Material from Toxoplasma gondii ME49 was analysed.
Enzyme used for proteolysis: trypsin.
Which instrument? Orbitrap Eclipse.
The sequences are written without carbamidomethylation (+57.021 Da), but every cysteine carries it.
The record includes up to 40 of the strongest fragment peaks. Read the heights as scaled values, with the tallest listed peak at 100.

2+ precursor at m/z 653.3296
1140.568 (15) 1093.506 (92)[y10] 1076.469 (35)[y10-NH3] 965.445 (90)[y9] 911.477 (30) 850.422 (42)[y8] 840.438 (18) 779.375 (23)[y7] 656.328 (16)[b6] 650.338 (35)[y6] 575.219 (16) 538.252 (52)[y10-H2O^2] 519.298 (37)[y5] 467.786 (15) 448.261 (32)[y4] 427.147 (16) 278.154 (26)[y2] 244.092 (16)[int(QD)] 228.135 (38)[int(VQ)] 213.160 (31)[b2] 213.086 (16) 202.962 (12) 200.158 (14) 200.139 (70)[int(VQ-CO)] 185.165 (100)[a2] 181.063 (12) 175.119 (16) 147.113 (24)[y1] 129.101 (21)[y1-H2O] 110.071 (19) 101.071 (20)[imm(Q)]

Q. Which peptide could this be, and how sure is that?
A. LVQDAEMAGIMK
Confidence: secure, 99%

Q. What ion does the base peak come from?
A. m/z 185.165 = a2; the first 2 residues (LV), charge 1+, minus CO.

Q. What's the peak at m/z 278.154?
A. The ion y2 accounts for m/z 278.154: the last 2 residues (MK), charge 1+.